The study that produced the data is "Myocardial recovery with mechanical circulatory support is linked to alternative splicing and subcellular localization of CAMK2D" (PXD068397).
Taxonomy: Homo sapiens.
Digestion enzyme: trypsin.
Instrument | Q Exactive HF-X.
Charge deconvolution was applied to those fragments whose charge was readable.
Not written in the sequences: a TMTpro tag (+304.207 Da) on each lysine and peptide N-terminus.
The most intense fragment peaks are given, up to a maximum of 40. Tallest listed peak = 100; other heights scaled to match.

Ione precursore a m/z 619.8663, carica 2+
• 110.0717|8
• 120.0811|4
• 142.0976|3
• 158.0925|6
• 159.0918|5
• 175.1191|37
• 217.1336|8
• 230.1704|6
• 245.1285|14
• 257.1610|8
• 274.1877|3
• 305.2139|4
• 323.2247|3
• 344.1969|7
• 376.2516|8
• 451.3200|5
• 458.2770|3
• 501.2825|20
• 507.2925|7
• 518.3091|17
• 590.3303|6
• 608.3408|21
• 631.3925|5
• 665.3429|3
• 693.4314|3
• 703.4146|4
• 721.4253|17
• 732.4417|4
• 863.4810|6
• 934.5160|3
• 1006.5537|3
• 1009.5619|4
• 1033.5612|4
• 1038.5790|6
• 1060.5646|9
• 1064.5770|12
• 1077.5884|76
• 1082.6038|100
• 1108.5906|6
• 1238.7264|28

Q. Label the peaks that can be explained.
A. 120.0811 -> Imm-F | 158.0925 -> y1-NH3 | 175.1191 -> y1 | 257.1610 -> y2-NH3 | 274.1877 -> y2 | 305.2139 -> tag ion | 344.1969 -> int(PFV) | 376.2516 -> b1 | 501.2825 -> y4-NH3 | 507.2925 -> b2 | 518.3091 -> y4 | 590.3303 -> b3-H2O | 608.3408 -> b3 | 631.3925 -> y5 | 693.4314 -> a4 | 703.4146 -> b4-H2O | 721.4253 -> b4 | 732.4417 -> y6 | 863.4810 -> y7 | 1238.7264 -> p

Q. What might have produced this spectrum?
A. AMTIPFVR (99%)

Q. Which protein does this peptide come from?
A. Trifunctional enzyme subunit alpha, mitochondrial (HADHA, P40939), residues 272 to 279.